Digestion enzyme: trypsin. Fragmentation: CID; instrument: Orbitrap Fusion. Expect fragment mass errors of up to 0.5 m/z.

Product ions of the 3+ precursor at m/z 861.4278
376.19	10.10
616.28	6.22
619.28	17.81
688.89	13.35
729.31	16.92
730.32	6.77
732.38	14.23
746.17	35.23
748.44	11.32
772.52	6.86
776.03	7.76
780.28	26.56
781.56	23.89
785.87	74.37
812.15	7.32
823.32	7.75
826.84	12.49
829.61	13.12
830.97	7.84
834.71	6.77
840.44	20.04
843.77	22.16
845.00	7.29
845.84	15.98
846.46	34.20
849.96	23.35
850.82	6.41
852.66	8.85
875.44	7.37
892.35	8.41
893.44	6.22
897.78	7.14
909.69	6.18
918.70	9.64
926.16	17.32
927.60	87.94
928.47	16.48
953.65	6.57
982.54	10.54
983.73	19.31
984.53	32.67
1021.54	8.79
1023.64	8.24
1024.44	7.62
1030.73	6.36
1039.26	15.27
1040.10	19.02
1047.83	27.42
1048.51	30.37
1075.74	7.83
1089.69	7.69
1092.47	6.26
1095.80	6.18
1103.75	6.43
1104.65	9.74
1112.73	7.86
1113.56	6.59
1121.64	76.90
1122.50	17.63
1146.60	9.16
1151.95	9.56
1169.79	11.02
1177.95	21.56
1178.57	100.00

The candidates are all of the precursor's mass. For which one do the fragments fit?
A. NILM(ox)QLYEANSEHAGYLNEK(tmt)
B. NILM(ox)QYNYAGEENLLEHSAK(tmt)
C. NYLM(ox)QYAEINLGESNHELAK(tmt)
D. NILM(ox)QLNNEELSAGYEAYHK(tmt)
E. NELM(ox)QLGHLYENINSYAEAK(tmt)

NILM(ox)QLYEANSEHAGYLNEK(tmt), choice A.

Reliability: 0.99
Annotated peaks: 376.19 = y1 | 616.28 = b5 | 619.28 = y3 | 688.89 = y10++ | 729.31 = b6 | 730.32 = b6 isotope | 732.38 = y4 | 746.17 = y11++ | 780.28 = b13++ | 781.56 = y12++ | 785.87 = y18+++ | 845.84 = y13++ | 875.44 = b7-NH3 | 892.35 = b7 | 926.16 = b16++ | 927.60 = y14++ | 982.54 = b17++ | 1021.54 = b8 | 1023.64 = y7 | 1048.51 = y16++ | 1092.47 = b9 | 1121.64 = y17++ | 1178.57 = y18++